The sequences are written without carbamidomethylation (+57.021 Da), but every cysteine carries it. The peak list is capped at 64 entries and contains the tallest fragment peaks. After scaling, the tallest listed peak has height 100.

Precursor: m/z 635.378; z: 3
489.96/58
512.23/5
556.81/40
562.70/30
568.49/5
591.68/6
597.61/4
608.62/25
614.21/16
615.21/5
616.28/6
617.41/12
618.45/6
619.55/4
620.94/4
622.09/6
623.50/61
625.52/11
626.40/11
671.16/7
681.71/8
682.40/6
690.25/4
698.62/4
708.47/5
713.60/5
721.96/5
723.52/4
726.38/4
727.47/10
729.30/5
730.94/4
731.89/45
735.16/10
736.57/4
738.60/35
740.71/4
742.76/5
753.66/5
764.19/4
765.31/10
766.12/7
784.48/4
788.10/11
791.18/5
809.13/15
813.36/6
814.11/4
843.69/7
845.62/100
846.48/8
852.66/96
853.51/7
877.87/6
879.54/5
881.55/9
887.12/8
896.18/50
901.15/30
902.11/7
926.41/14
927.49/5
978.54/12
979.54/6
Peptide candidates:
  LSSSSTLHIPPAVLQLLK | confident
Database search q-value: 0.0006 | Order not shown by the fragments: S5-H8, A12-V13, L14-K18
Peak annotations: 489.96 y9++, 614.21 y5, 615.21 y5 iso1, 765.31 y14++, 784.48 y7, 809.13 y15++, 813.36 b8, 852.66 y16++, 881.55 y8, 887.12 y17-H2O++, 896.18 y17++, 926.41 b9, 927.49 b9 iso1, 978.54 y9, 979.54 y9 iso1

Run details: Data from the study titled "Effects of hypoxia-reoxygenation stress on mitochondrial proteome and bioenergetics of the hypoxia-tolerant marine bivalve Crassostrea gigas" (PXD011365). The sample derives from Magallana gigas. Sample conditions: material: gill mitochondria; extract: phosphoprotein-enriched mitochondrial proteins. Proteins were proteolysed with trypsin. Expect fragment mass errors of up to 0.5 m/z.